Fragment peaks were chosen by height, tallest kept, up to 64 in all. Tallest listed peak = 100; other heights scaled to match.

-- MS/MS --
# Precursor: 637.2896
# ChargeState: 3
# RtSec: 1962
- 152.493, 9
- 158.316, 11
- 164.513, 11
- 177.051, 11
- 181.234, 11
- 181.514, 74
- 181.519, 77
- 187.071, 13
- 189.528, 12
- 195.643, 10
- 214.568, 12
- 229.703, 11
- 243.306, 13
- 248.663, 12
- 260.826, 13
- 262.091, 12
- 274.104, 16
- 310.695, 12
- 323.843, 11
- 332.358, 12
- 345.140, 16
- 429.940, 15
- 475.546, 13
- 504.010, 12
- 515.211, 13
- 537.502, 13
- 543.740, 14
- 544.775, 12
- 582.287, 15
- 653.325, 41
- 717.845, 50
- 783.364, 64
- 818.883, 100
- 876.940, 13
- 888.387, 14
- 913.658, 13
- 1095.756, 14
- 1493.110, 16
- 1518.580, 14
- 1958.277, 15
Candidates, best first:
1) SGEAMEAALREC(cam)C(cam)QGIK (probable)
Modifications: carbamidomethylation on C12 and carbamidomethylation on C13 | Calculated mass: 1908.8492 Da | Precursor error: -1.2 ppm | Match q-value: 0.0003 | From protein: Uridine kinase (CHLRE_16g681850v5, A0A2K3CV13) | Protein positions: 328-344 | Measured neutral mass: 1908.847 Da | Order taken from the database: S1-E3, L9-K17
Marked peaks: 274.104 b3+; 345.140 b4+; 582.287 y9++; 653.325 y11++; 717.845 y12++; 783.364 y13++; 818.883 y14++

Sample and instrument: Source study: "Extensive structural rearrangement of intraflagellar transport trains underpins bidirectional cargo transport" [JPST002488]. The sample was prepared from Chlamydomonas reinhardtii. The sample: strain: CC-4422 (dhc1b-3, mt+); genotype: dhc1b-3 temperature-sensitive dynein-2 heavy chain mutant; material: cilia; treatment: 34 °C for 10 hours, in situ DSSO cross-linking; medium: Tris-acetate-phosphate (TAP); extract: DSSO cross-linked peptides, size exclusion chromatography fraction; fraction: SEC C4. The digest was prepared with trypsin. The instrument in this experiment was Orbitrap Eclipse.